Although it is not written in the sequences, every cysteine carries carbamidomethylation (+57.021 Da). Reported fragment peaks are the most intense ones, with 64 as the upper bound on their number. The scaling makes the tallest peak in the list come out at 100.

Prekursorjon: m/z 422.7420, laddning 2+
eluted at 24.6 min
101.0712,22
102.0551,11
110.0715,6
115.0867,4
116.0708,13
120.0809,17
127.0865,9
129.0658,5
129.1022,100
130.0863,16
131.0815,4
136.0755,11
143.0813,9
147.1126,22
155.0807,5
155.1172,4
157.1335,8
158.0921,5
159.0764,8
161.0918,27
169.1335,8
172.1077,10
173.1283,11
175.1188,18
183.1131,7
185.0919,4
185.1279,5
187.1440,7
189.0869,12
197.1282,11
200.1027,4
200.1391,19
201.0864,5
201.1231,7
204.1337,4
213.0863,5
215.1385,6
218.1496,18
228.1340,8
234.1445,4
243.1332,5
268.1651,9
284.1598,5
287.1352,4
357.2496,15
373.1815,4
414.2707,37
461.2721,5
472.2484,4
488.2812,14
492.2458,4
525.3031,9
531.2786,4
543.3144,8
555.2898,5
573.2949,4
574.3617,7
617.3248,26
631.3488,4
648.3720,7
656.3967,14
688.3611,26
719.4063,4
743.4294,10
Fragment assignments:
- 147.1126: y1 +K
- 218.1496: y2 +A
- 414.2707: y4 +PV
- 543.3144: y5 +E
- 656.3967: y6 +L
- 743.4294: y7 +S
- 189.0869: b2 +TS
- 129.1022: y1-H2O
- 130.0863: y1-NH3
- 200.1391: y2-H2O
- 201.1231: y2-NH3
- 525.3031: y5-H2O
- 284.1598: b3-H2O
- 161.0918: a2
- 268.1651: internal PVA
- 102.0551: immonium E
First choice: TSLEPVAK
Probability: 99%
Monoisotopic mass: 843.4702 Da | Error: -0.9 ppm | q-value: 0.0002 | Source protein: Phosphoglycerate kinase (D9Q98_003225, A0A9D4TS37) | Organism: Chlorella vulgaris | Neutral mass: 843.469 Da

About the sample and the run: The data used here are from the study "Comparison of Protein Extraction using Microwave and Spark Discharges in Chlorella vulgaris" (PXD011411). Sample source (organism): Chlorella vulgaris. Peptides were produced with trypsin as the protease. Instrument = Q Exactive; fragmentation = HCD.